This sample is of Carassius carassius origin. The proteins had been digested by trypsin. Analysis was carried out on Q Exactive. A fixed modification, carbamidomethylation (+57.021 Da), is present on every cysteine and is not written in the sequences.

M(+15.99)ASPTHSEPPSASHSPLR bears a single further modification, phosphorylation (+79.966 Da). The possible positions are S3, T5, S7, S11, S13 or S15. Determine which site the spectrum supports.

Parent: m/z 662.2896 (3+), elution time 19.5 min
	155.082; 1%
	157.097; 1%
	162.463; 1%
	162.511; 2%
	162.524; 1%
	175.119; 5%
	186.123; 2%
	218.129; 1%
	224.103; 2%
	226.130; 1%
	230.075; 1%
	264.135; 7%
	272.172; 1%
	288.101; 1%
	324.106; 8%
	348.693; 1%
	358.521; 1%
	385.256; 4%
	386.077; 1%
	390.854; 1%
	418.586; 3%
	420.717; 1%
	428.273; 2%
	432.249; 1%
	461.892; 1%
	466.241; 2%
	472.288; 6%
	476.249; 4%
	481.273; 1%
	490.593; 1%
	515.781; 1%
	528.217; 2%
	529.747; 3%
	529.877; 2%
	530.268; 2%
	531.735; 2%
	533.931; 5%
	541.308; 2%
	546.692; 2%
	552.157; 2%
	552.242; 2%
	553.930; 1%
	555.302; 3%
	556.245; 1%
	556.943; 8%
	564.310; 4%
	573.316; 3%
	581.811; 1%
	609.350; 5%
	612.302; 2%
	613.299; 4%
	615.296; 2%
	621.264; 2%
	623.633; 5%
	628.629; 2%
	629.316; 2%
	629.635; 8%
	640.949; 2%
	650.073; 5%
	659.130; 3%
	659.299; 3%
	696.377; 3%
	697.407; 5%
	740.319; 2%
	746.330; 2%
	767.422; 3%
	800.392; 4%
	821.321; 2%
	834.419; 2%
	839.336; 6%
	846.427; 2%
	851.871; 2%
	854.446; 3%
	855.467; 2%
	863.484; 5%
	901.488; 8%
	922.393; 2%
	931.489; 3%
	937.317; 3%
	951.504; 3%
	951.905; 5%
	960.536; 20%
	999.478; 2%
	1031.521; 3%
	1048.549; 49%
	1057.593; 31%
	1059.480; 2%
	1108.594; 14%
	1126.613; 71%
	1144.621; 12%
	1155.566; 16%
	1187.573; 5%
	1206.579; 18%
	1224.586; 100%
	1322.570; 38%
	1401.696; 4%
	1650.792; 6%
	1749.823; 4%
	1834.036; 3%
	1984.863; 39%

The fragment evidence, b3 at 386.077 and y15++ at 800.392, agrees with S3 but not with T5. Take b3 at 386.077, y15++ at 800.392 and y13 at 1401.696: this evidence fits S3 and not S7. With the modification on S3 there is a fit to y9++ at 476.249, y15++ at 800.392 and y10 at 1048.549; with it on S11 there is not. The modification is placed on S3, which gives M(+15.99)AS(+79.97)PTHSEPPSASHSPLR.

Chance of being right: 0.99
Fragment ions:
ion	m/z
b2-CH4SO	155.08
y1	175.12
b3-H3PO4	288.10
y6++	348.69
y3	385.26
b3	386.08
y4	472.29
y9++	476.25
y10-H2O++	515.78
y15+++	533.93
y5	609.35
parent-H3PO4+++	629.64
y6	696.38
y7	767.42
y15++	800.39
b8-H3PO4	839.34
y8	854.45
b8	937.32
y9	951.50
y10-NH3	1031.52
y10	1048.55
y13	1401.70
parent	1984.86